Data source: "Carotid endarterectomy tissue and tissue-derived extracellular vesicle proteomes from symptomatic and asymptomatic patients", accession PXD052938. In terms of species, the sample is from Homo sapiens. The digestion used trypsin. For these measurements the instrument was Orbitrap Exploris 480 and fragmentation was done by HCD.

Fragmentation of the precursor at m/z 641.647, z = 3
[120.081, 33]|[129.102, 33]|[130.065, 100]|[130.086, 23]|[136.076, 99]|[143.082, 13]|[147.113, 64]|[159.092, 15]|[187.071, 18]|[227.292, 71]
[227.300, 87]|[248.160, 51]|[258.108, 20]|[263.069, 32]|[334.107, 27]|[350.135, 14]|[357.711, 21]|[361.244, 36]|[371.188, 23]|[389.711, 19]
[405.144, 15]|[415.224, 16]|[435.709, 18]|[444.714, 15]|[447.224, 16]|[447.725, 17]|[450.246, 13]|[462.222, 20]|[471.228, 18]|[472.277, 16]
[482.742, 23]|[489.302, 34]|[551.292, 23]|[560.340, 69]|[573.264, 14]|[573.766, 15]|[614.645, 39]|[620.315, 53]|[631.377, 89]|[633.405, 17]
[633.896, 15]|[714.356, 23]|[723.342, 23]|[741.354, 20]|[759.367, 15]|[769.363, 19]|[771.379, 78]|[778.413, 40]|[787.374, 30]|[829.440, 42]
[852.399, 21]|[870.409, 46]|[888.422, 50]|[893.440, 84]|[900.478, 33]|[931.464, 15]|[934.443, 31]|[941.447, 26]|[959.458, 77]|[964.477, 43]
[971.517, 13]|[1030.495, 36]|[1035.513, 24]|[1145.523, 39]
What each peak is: 129.102 is y1-H2O, 130.086 is y1-NH3, 143.082 is internal AA, 147.113 is y1, 159.092 is immonium W, 187.071 is internal AD, 248.160 is y2, 258.108 is internal AAD, 263.069 is internal DM[Oxidation], 334.107 is internal ADM[Oxidation], 357.711 is y7-CH4SO 2+, 361.244 is y3, 389.711 is y7 2+, 405.144 is internal AADM[Oxidation], 415.224 is y8-CH4SO 2+, 435.709 is b7-H2O 2+, 444.714 is b7 2+, 447.224 is y8 2+, 447.725 is y8 2+ isotope, 471.228 is b8-H2O 2+, 472.277 is y4-NH3, 482.742 is y9 2+, 489.302 is y4, 560.340 is y5, 573.264 is b10 2+, 573.766 is b10 2+ isotope, 620.315 is prec-CH4SO 3+, 631.377 is y6, 769.363 is b6-H2O, 778.413 is y7, 787.374 is b6, 829.440 is y8-CH4SO, 870.409 is b7-H2O, 888.422 is b7, 893.440 is y8, 900.478 is y9-CH4SO, 931.464 is a8, 941.447 is b8-H2O, 959.458 is b8, 964.477 is y9, 971.517 is y10-CH4SO, 1030.495 is b9, 1035.513 is y10, 1145.523 is b10
Peptide call: EDLRSWTAADM[Oxidation]AAQITK
Conf.: confident
Chemical formula: C81H131N23O29S
Explained intensity: 65%
Backbone bonds with an ion: 11 of 16
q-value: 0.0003
Peptide ends: one end was not made by the enzyme
Order not fixed by the main ion series: E1-W6